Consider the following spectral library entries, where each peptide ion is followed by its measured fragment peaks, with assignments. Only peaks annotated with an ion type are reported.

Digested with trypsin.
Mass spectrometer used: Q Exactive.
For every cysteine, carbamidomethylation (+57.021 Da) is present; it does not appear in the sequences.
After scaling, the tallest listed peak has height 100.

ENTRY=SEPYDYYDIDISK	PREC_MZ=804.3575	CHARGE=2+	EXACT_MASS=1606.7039
       m/z     I(rel) Annotation
   129.102         35     y1-H2O
   136.076         91     imm(Y)
   147.113         28         y1
   189.087         40         a2
   201.124         19    int. IS
   217.082         23         b2
   229.119         12    int. DI
   233.129        100 int. PY-CO
   234.146         40         y2
   251.103         12 int. YD-CO
   261.123         22    int. PY
   279.098         44    int. YD
   344.144         14   int. DID
   347.229         31         y3
   376.150         75   int. PYD
   442.161         27   int. YDY
   462.254         20         y4
   507.208         27  int. YDID
   557.190         10  int. DYYD
   575.337         20         y5
   690.367          8         y6
   817.304         15 int. PYDYYD
   853.427         23         y7
  1016.498          9         y8
  1131.504         51         y9
  1294.575         21        y10
//
ID confidence: firm, 99%

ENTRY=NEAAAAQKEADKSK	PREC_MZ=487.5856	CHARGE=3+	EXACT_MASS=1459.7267
       m/z     I(rel) Annotation
   101.072          4     imm(Q)
   102.056         25     imm(E)
   129.103        100     y1-H2O
   130.087         10     y1-NH3
   147.113         10         y1
   214.119         16   int. AAA
   216.098         30         a2
   227.066          5     b2-NH3
   234.145         30         y2
   244.094         12         b2
   609.328         10     y12 2+
   677.347         10         y6
   805.441         12         y7
  1004.535         18         y9
  1075.579         25        y10
  1146.614         35        y11
//
ID confidence: firm, 99%

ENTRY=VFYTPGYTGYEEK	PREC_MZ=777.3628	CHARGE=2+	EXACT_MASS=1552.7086
       m/z     I(rel) Annotation
   102.056          5     imm(E)
   120.081         90     imm(F)
   130.087          7     y1-NH3
   136.076         99     imm(Y)
   147.113          9         y1
   155.082         10    int. PG
   193.097          5 int. GY-CO
   219.150        100         a2
   221.092          9    int. GY
   237.124         13 int. YT-CO
   247.108          5 int. YT-H2O
   247.145         63         b2
   258.146         11     y2-H2O
   265.119         22    int. YT
   276.156          8         y2
   283.144          7 int. FY-CO
   311.139          5    int. FY
   318.145          9   int. PGY
   322.140          4   int. GYT
   387.188          5     y3-H2O
   625.282         18         y5
   639.277          6 int. PGYTGY
   726.327         26         y6
   889.398         10         y7
   946.414         23         y8
  1043.474         82         y9
//
ID confidence: firm, 99%